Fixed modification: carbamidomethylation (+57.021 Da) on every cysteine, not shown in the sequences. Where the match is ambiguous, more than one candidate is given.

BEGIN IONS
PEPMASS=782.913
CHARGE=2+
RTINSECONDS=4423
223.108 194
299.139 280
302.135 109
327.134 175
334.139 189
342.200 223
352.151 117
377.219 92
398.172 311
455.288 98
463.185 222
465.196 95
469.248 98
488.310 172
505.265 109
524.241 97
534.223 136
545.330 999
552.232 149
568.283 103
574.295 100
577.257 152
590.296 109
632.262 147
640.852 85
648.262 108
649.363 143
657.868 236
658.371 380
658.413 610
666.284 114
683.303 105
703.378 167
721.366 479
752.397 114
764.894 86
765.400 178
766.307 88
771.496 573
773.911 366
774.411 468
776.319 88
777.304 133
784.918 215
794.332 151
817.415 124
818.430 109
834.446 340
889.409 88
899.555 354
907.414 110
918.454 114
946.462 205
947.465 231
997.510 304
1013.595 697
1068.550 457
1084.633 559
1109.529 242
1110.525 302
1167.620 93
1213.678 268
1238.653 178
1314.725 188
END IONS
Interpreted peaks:
y4 488.310
y5 545.330
y6 658.413
y7 771.496
y8 899.555
y9 1013.595
y10 1084.633
y11 1213.678
y12 1314.725
y12²⁺ 657.868
b3 352.151
b5 552.232
b7 794.332
b8 907.414
b3-H2O 334.139
b4-H2O 463.185
b5-H2O 534.223
b6-H2O 648.262
b7-H2O 776.319
b7-NH3 777.304
b8-H2O 889.409
a2 223.108
precursor-H2O²⁺ 773.911
internal-TEA 302.135
internal-DII 342.200
internal-YTEA 465.196
y12²⁺+i 658.371
precursor-H2O²⁺+i 774.411
Top hit: SYTEANQLLGDIIK
Conf.: more likely than not, 75%
Runners-up: n/a
Measured neutral mass: 1563.811 Da

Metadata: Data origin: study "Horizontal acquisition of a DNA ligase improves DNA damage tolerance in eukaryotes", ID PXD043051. Biological source: Adineta vaga. Experimental condition: material: whole animal soluble protein extract. Digested with trypsin. Run on timsTOF Pro.